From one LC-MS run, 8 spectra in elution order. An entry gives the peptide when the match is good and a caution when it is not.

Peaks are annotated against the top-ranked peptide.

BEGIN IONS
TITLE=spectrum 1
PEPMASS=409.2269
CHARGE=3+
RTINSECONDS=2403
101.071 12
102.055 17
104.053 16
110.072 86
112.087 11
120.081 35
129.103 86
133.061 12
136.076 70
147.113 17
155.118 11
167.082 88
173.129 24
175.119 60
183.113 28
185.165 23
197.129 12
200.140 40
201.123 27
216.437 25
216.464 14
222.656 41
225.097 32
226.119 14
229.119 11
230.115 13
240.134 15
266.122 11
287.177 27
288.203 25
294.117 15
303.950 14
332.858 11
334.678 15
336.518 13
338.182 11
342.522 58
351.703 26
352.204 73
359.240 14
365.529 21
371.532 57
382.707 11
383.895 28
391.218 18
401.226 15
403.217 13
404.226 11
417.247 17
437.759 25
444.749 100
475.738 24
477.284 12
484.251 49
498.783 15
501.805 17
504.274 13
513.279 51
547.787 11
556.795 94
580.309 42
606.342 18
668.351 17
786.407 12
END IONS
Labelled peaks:
m/z 102.055: imm E
m/z 110.072: imm H
m/z 112.087: imm R-NH3
m/z 173.129: a2
m/z 175.119: y1
m/z 183.113: b2-H2O
m/z 201.123: b2
m/z 222.656: y3++
m/z 287.177: y4++
m/z 338.182: b3
m/z 342.522: y8+++
m/z 371.532: y9+++
m/z 444.749: y7++
m/z 504.274: y8-H2O++
m/z 513.279: y8++
m/z 547.787: y9-H2O++
m/z 556.795: y9++
Proposed peptide: ISHSLDELRR, probability 99%
Share of listed intensity explained: 39%
Order not fixed by the main ion series: S4-D6, L8-R9

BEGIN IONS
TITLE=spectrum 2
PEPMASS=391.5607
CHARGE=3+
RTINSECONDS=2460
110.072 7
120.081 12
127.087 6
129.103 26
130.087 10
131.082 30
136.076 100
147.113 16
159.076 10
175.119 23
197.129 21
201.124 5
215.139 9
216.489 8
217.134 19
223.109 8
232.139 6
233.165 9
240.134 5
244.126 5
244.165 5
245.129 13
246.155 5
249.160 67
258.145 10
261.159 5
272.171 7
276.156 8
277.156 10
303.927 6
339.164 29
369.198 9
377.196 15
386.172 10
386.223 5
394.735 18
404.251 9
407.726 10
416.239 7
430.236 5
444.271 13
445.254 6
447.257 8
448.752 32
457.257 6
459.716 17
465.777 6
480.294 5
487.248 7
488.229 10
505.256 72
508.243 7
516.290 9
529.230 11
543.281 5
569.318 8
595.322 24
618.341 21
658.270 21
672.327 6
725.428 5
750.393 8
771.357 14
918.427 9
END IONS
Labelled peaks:
m/z 120.081: imm F
m/z 129.103: y1-H2O
m/z 130.087: y1-NH3
m/z 147.113: y1
m/z 244.126: y5++
m/z 244.165: y2
m/z 430.236: y4
m/z 457.257: y9-H2O++
m/z 487.248: y5
m/z 725.428: b8-H2O
Proposed peptide: GLALALFGGEPK, probability 90%
Share of listed intensity explained: 11%
Order not fixed by the main ion series: G1-F7, G9-E10

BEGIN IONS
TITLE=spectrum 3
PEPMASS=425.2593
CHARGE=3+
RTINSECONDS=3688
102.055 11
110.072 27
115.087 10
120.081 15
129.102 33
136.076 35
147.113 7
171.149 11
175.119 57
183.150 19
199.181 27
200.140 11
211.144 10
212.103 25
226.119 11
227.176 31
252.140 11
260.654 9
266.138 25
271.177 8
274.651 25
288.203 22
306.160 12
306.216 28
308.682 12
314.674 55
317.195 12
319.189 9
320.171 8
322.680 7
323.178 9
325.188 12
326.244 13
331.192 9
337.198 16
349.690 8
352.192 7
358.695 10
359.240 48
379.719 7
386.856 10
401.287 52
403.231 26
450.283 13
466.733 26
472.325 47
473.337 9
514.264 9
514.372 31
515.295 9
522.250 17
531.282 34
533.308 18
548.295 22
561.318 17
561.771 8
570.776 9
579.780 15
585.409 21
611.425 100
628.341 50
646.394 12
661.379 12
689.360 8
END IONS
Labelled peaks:
m/z 136.076: imm Y
m/z 175.119: y1
m/z 271.177: y2-NH3
m/z 288.203: y2
m/z 359.240: y3
m/z 472.325: y4
m/z 585.409: y5
m/z 689.360: b6
Proposed peptide: YKQTPALIAIR, probability 99%
Share of listed intensity explained: 19%
Order not fixed by the main ion series: Y1-A6
Probably co-isolated: KAHPNLPILIR (3+, m/z 424.60): b2 200.140, b3 337.198, y3 401.287, y4 514.372, b5 548.295, y5 611.425, b6 661.379

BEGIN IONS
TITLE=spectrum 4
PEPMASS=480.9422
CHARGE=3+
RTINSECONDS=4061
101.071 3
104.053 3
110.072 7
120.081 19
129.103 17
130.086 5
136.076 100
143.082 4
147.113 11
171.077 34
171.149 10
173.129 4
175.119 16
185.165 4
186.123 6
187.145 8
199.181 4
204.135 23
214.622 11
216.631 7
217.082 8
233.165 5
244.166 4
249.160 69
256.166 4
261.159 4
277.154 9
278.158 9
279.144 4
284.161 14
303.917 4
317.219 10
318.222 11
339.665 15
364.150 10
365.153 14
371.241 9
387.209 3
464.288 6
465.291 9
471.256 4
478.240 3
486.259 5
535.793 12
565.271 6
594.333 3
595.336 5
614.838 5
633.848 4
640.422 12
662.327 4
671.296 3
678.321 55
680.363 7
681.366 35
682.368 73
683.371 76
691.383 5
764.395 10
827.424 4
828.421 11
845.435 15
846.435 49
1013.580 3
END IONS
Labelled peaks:
m/z 104.053: imm M
m/z 175.119: y1
m/z 186.123: y3++
m/z 214.622: b3++
m/z 279.144: b4++
m/z 371.241: y3
m/z 486.259: b8++
m/z 535.793: b9++
m/z 633.848: b11++
m/z 640.422: y6
m/z 671.296: b5-NH3
m/z 1013.580: y9
Proposed peptide: RRDEMLGLVPVR, probability 90%
Share of listed intensity explained: 10%
Order not fixed by the main ion series: R1-D3, M5-L6, G7-L8, P10-V11

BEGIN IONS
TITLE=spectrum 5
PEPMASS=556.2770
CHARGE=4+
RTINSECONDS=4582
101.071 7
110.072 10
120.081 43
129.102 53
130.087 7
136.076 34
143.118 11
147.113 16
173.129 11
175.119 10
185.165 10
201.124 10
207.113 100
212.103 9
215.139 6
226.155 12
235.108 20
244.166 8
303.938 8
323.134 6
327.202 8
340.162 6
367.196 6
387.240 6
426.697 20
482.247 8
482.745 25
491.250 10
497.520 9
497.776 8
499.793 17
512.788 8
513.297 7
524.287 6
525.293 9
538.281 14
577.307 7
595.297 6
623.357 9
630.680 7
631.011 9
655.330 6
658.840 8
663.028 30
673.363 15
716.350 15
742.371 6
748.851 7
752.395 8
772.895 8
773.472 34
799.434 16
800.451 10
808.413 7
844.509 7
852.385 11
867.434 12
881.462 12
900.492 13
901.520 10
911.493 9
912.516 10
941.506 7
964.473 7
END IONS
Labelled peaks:
m/z 101.071: imm Q
m/z 110.072: imm H
m/z 136.076: imm Y
m/z 175.119: y1
m/z 512.788: y9++
m/z 577.307: y10++
m/z 658.840: y11++
m/z 716.350: y12++
m/z 772.895: y13++
m/z 808.413: y14++
Proposed peptide: DSQLYALDYETLTRPHSGR, probability 90%
Share of listed intensity explained: 13%
Order not fixed by the main ion series: D1-Y5, T11-G18

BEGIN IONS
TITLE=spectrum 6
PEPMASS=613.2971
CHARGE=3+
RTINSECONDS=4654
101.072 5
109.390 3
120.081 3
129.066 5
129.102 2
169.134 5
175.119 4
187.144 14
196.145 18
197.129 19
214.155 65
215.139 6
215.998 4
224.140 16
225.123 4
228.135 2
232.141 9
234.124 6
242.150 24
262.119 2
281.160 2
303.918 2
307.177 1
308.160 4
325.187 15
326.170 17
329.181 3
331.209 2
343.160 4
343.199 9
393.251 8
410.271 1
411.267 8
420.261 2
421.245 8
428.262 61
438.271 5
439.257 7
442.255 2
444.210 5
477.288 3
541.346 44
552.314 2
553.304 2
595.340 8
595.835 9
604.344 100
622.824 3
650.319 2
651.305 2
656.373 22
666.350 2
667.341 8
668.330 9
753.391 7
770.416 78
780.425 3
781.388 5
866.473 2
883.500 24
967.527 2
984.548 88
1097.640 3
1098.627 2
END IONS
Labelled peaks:
m/z 101.072: imm Q
m/z 120.081: imm F
m/z 129.102: y1-H2O
m/z 234.124: a2
m/z 262.119: b2
m/z 622.824: y11++
m/z 666.350: y12++
Proposed peptide: NFMNSPMAQADWVAKK, probability 60%

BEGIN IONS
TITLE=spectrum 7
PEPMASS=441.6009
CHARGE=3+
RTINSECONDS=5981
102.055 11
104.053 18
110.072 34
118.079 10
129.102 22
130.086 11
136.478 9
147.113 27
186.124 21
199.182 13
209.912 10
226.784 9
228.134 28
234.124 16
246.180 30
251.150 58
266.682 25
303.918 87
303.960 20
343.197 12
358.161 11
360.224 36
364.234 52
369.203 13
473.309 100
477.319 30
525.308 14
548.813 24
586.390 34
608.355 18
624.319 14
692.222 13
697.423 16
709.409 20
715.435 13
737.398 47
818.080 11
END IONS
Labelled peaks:
m/z 102.055: imm E
m/z 104.053: imm M
m/z 110.072: imm H
m/z 129.102: y1-H2O
m/z 130.086: y1-NH3
m/z 147.113: y1
m/z 199.182: a2
m/z 228.134: int. LN
m/z 246.180: y2
m/z 251.150: int. LH
m/z 343.197: y3-NH3
m/z 360.224: y3
m/z 364.234: b3
m/z 369.203: b6++
m/z 473.309: y4
m/z 477.319: b4
m/z 548.813: y9++
m/z 586.390: y5
m/z 608.355: b5
m/z 697.423: y6-H2O
m/z 709.409: a6
m/z 715.435: y6
m/z 737.398: b6
Proposed peptide: LLHLMEILNVK, probability 99%
Share of listed intensity explained: 71%
Order not fixed by the main ion series: none

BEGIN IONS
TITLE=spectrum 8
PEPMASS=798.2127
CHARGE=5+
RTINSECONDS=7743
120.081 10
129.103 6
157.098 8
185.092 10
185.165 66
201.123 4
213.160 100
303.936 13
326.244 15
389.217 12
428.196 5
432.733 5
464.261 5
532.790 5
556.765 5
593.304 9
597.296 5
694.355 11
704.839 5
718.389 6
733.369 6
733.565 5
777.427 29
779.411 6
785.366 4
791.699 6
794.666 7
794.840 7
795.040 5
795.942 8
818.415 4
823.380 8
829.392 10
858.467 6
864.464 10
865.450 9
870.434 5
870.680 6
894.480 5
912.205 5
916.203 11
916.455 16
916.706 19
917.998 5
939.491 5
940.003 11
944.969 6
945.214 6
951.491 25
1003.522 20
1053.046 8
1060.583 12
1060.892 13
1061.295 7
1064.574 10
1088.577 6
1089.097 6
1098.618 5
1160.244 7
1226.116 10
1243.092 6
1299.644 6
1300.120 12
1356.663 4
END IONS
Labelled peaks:
m/z 120.081: imm F
m/z 129.103: y1-H2O
m/z 157.098: int. VG
m/z 185.092: int. PS
m/z 185.165: a2
m/z 201.123: int. LS
m/z 213.160: b2
m/z 326.244: b3
m/z 389.217: y7++
m/z 432.733: y8++
m/z 532.790: y10++
m/z 777.427: y7
m/z 864.464: y8
m/z 894.480: y17++
m/z 951.491: y9
m/z 1003.522: y19++
m/z 1053.046: y20++
m/z 1064.574: y10
m/z 1226.116: y24++
Proposed peptide: LVLPSPLYHC[Carbamidomethyl]LGSVGGTMVSMMHGATLLLSSPSFNGKK, probability 90%
Share of listed intensity explained: 52%
Order not fixed by the main ion series: L1-V2, P4-V14, G15-M18, S20-M21, M22-L28, P32-K38

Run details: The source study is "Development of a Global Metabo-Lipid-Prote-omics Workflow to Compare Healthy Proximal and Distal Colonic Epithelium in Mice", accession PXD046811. The sample originates from Mus musculus. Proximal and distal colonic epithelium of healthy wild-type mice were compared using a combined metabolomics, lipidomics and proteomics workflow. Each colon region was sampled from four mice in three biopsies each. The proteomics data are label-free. Conditions of this sample: genotype: wild type; health: healthy. Digestion protease: trypsin. Tandem mass spectra were obtained on Q Exactive HF-X by means of HCD fragmentation.